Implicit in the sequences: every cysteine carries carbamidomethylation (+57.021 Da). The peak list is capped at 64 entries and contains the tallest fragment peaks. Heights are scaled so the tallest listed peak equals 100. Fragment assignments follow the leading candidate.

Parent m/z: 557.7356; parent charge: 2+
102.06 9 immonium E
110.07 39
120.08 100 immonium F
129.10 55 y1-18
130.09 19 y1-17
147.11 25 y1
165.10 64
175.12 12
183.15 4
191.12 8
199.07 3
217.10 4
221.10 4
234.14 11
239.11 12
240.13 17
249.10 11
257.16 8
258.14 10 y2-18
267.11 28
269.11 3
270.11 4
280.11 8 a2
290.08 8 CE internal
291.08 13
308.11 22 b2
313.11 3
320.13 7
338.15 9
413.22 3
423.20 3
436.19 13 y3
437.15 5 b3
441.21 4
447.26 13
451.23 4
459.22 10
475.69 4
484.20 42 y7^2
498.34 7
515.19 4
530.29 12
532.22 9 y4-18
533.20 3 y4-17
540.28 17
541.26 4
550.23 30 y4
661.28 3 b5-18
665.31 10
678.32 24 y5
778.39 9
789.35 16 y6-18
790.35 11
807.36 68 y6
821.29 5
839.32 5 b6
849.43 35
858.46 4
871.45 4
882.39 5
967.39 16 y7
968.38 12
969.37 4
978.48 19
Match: FCEKNCEK (prob. 99%)
PTMs: only the fixed ones
Molecular formula: C45H71N13O16S2
Monoisotopic mass: 1113.4583 Da
Mass error: -1.5 ppm
Share of listed intensity explained: 51%
Protein match: BRCA2 and CDKN1A-interacting protein (BCCIP, Q9P287)
Species: Homo sapiens

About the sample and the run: Sample origin: Homo sapiens. Recorded for this sample: material: cell line; strain: PEO4. Digested with trypsin. Fragmentation by HCD.